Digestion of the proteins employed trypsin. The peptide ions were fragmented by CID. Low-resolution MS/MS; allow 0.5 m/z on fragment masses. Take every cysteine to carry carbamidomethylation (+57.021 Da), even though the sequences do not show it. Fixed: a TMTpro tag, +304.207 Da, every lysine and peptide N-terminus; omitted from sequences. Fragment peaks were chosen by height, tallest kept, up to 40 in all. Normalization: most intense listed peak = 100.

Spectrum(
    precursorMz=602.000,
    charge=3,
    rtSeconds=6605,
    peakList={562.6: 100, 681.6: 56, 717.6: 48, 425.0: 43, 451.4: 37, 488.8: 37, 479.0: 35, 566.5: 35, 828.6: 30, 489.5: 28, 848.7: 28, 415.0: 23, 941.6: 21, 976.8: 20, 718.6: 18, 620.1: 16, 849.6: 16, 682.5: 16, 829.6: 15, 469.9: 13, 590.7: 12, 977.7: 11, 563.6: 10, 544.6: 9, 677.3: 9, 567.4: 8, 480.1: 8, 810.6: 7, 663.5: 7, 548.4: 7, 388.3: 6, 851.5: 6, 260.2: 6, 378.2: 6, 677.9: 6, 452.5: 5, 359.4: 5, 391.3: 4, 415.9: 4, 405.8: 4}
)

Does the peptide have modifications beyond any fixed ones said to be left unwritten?
No.

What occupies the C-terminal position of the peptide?
It is lysine (K).

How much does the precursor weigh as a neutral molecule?
It is 1802.978 Da, since (m/z − 1.00728) × 3 gives that value.

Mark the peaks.
y1 +K at 451.4 | y2 +D at 566.5 | y3 +D at 681.6 | y4 +F at 828.6 | y4^2 at 415.0 | y5^2 +Q at 479.0 | y6^2 +M at 544.6 | b2 +IA at 489.5 | b4 +DL at 717.6 | b4^2 at 359.4 | b5 +M at 848.7 | b5^2 at 425.0 | b6 +Q at 976.8 | b6^2 at 488.8 | b7^2 +F at 562.6 | b8^2 +D at 620.1 | y2-H2O at 548.4 | y3-H2O at 663.5 | y4-H2O at 810.6 | y5-H2O^2 at 469.9 | y1 M+1 at 452.5 | y2 M+1 at 567.4 | y3 M+1 at 682.5 | b4 M+1 at 718.6 | y4 M+1 at 829.6 | b5 M+1 at 849.6 | b6 M+1 at 977.7

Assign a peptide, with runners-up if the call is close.
IADLMQFDDK (0.99)